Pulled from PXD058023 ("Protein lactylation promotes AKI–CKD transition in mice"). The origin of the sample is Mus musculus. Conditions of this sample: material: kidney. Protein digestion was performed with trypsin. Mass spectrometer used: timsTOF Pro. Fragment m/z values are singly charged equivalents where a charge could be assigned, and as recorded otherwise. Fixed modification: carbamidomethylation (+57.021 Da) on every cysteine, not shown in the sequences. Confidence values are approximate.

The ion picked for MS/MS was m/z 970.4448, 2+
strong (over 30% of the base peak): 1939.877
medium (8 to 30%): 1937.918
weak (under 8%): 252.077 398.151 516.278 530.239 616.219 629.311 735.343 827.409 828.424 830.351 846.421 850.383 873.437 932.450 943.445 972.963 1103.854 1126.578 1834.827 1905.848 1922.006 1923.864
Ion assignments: [(735.343, "y6"), (850.383, "y7"), (398.151, "b3"), (616.219, "b5"), (830.351, "b6"), (943.445, "b7"), (1939.877, "prec")]
Proposed sequence: MHESMK[+86.0368]LFDSICNNK
Match confidence: 40%
Observed mass: 1938.875 Da